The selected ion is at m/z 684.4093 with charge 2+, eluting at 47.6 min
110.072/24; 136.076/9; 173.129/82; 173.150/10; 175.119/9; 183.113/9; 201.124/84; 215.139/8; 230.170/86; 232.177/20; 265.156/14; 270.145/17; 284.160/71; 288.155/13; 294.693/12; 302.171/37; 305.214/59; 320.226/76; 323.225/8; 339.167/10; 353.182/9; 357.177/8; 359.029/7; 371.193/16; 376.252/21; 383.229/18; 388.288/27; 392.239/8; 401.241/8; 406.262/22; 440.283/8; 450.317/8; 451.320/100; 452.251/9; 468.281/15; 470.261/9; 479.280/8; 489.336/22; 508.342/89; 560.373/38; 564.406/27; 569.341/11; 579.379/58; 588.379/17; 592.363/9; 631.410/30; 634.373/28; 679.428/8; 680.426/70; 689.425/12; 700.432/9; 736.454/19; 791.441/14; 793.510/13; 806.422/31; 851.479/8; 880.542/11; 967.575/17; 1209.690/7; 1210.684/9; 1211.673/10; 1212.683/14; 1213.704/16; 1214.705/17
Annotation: 451.320 = y1 +K[+304.2071]; 508.342 = y2 +G; 579.379 = y3 +A; 680.426 = y4 +T; 793.510 = y5 +L; 880.542 = y6 +S; 967.575 = y7 +S; 201.124 = b2 +TV; 302.171 = b3 +T; 401.241 = b4 +V; 183.113 = b2-18; 284.160 = b3-18; 383.229 = b4-18; 470.261 = b5-18; 173.129 = a2; 215.139 = int. LT; 270.145 = int. TVS-18; 288.155 = int. TVS; 305.214 = cleaved tag
First choice: TVTVSSLTAGK[+304.2071], 99%
PTMs: a TMTpro tag on K11
Calculated monoisotopic mass: 1366.7992 Da
From protein: Peroxiredoxin-2E, chloroplastic (PRXIIE, Q949U7)
Protein positions: 96-106
Protein's organism: Arabidopsis thaliana

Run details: The biological source of the sample is Arabidopsis thaliana. Sample conditions: material: seedlings; medium: MS solid medium. Digestion enzyme: trypsin. Mass spectrometer Q Exactive HF, fragmentation HCD.